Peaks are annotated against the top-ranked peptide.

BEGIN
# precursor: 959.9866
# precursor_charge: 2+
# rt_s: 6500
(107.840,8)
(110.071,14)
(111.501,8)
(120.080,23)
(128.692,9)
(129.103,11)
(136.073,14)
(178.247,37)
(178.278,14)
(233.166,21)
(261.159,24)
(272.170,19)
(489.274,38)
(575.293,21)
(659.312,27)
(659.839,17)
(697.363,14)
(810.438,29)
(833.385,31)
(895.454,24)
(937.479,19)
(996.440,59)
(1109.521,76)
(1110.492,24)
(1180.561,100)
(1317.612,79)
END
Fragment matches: y5 575.29, y7 +EE 833.39, y8 +Y 996.44, y9 +I 1109.52, y10 +A 1180.56, y11 +H 1317.61, y11++ 659.31, b2 +LF 261.16, b4 +LD 489.27, b7 +IHA 810.44, a2 233.17, Imm-H 110.07, Imm-F 120.08, Imm-Y 136.07
Peptide call: LFLDIHAIYEEQQGSR [secure]
Modified residues: none
Monoisotopic mass: 1917.9585 Da
Precursor mass error: +0.1 ppm
Intensity explained: 73%
Termini: one end was not made by the enzyme
Residues the ladder does not order: L1-F2, L3-D4, Q12-R16

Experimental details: Sample conditions: organism: Saccharomyces cerevisiae. Proteolytic enzyme: trypsin. Fragmented using HCD.